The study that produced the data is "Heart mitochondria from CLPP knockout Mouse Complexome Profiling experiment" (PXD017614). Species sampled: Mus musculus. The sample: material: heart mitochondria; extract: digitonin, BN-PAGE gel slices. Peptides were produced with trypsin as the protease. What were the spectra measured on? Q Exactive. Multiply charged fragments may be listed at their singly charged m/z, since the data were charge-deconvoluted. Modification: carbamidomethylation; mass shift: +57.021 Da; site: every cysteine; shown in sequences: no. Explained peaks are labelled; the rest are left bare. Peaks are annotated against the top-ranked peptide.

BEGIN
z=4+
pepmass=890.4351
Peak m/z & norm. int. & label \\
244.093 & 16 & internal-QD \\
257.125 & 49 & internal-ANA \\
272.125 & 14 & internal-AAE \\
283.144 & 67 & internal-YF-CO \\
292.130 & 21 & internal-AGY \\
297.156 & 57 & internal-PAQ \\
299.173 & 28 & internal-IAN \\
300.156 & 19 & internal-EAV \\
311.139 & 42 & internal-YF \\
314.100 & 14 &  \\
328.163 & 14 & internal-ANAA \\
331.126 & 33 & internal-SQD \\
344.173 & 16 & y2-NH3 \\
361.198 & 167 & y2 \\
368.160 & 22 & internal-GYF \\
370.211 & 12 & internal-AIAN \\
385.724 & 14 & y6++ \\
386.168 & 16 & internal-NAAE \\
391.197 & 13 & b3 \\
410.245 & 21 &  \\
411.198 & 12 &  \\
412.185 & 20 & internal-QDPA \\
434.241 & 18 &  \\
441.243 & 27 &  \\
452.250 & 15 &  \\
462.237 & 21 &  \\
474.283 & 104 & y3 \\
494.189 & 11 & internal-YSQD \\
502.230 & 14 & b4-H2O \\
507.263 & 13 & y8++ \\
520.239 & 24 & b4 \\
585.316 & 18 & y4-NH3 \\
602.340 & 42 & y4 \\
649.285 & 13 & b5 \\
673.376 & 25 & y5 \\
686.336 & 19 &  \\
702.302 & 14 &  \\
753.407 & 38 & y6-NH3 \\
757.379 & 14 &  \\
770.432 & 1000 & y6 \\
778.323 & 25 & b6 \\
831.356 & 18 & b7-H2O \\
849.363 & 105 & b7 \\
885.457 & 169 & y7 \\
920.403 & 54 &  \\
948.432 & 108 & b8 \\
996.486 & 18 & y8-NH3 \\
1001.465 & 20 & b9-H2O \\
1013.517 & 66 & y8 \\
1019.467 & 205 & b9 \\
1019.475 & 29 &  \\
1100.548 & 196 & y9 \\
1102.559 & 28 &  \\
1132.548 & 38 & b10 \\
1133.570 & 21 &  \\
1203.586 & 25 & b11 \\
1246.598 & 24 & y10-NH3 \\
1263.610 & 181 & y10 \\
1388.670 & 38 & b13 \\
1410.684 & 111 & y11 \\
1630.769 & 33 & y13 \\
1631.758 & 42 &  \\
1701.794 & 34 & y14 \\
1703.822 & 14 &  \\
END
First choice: FDKEEEAVAIANAAEVGLAGYFYSQDPAQIWR
Certainty: almost certain
PTMs: none; Theoretical neutral mass: 3557.7103 Da; Precursor mass error: +0.3 ppm; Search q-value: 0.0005; From protein: Succinate-semialdehyde dehydrogenase, mitochondrial (Aldh5a1, Q8BWF0); Location: 437-468; Measured neutral mass: 3557.711 Da